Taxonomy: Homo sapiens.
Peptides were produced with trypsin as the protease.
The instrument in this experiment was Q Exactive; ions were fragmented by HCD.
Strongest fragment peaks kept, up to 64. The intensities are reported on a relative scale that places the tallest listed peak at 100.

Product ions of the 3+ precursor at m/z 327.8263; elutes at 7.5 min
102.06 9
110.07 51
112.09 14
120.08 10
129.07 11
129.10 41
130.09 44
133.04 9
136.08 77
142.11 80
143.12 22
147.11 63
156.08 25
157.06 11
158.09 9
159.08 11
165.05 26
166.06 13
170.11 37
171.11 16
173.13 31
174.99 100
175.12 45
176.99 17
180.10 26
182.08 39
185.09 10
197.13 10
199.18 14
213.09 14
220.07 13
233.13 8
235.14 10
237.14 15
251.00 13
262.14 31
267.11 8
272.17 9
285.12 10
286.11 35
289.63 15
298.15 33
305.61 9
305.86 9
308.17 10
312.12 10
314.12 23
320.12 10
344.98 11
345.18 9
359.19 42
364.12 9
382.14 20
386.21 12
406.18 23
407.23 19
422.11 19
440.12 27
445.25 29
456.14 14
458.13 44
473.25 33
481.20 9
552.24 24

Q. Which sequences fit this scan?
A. AVHEDAPDK
Match probability: 99%

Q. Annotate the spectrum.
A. 102.06 = imm E | 110.07 = imm H | 129.10 = y1-H2O+ | 130.09 = y1-NH3+ | 143.12 = a2+ | 147.11 = y1+ | 171.11 = b2+ | 180.10 = y3++ | 262.14 = y2+ | 308.17 = b3+ | 359.19 = y3+ | 364.12 = internal HED-H2O | 382.14 = internal HED | 406.18 = y7++ | 481.20 = internal VHED | 552.24 = b5+

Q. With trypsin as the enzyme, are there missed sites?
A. None were missed.

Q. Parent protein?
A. Protein phosphatase methylesterase 1 (PPME1, Q9Y570), residues 350 to 358.

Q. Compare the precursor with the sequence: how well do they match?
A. The m/z should be 327.8261 in theory, so the error is +0.8 ppm.

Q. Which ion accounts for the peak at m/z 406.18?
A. The peak at m/z 406.18 belongs to y7++, i.e. the last 7 residues (HEDAPDK), charge 2+.